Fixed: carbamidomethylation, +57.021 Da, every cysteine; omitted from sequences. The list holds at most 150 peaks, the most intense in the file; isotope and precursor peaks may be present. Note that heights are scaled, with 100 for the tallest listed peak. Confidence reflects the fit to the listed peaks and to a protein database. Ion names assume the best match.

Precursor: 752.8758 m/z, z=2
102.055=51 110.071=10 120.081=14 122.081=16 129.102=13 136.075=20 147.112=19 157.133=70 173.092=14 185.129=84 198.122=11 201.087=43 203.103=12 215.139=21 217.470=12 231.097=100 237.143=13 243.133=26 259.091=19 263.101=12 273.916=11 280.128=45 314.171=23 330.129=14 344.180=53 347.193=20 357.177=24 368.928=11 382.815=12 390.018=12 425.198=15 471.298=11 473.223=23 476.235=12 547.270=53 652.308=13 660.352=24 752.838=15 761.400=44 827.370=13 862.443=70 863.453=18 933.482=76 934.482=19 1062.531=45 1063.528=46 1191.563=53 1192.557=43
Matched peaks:
147.11  y1 +K
347.19  y3 +AE
476.24  y4 +E
547.27  y5 +A
660.35  y6 +I
761.40  y7 +T
862.44  y8 +T
933.48  y9 +A
1062.53  y10 +E
1191.56  y11 +E
185.13  b2 +LA
314.17  b3 +E
129.10  y1-H2O
652.31  y12-NH3++
425.20  b4-H2O
827.37  b8-H2O
157.13  a2
173.09  int AT
201.09  int AE
203.10  int TT
215.14  int TI
231.10  int EE-CO
259.09  int EE
330.13  int AEE
102.06  imm(E)
863.45  y8 isotope
934.48  y9 isotope
1063.53  y10 isotope
1192.56  y11 isotope
Candidates, best first:
1) LAEEEATTIAEAEK (confident, 99%)
Monoisotopic mass: 1503.7304 Da
Cleavages seen: 11 of 13
Source protein: Suppressor of tumorigenicity 7 protein (ST7, Q9NRC1)
Taxon: Homo sapiens

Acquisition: Taxon: Homo sapiens. The sample: method: Q Exactive, LC-MS/MS. Fragmentation was done with HCD.